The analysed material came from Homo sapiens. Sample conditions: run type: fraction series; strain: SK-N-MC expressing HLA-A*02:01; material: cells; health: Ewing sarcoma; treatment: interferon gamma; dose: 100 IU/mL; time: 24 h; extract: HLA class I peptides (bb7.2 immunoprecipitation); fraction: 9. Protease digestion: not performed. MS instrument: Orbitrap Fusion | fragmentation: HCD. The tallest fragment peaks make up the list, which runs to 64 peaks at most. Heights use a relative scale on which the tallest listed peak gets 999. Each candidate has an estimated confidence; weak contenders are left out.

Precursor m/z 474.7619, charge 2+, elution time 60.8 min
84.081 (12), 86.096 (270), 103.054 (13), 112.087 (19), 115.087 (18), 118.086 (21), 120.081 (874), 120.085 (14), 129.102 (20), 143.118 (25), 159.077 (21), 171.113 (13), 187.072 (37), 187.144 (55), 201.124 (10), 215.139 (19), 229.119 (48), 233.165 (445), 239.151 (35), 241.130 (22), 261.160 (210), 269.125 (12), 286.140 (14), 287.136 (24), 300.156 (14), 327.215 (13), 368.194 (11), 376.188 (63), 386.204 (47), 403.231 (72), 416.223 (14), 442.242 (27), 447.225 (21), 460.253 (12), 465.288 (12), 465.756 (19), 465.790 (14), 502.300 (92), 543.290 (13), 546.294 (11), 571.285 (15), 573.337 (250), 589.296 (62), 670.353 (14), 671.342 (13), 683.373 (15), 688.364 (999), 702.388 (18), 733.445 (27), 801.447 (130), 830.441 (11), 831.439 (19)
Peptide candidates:
#1 FLDAVREV (99%)
Modifications: none; Precursor error: +1.7 ppm; Explained intensity: 90%; Backbone bonds with an ion: 7 of 7; Protein's organism: Homo sapiens; Measured neutral mass: 947.509 Da; Order not shown by the fragments: none
Peaks accounted for:
m/z 118.086: y_1
m/z 403.231: y_3
m/z 502.300: y_4
m/z 573.337: y_5
m/z 688.364: y_6
m/z 801.447: y_7
m/z 261.160: b_2
m/z 376.188: b_3
m/z 447.225: b_4
m/z 546.294: b_5
m/z 702.388: b_6
m/z 831.439: b_7
m/z 416.223: b_7 2+
m/z 229.119: y_2-H2O
m/z 386.204: y_3-NH3
m/z 670.353: y_6-H2O
m/z 671.342: y_6-NH3
m/z 233.165: a_2
m/z 465.756: precursor-H2O 2+
m/z 143.118: int. AV-CO
m/z 159.077: int. DA-CO
m/z 171.113: int. AV
m/z 187.072: int. DA
m/z 286.140: int. DAV
m/z 300.156: int. LDA
m/z 327.215: int. AVR
m/z 442.242: int. DAVR
m/z 86.096: imm. L/I
m/z 112.087: imm. R-NH3
m/z 120.081: imm. F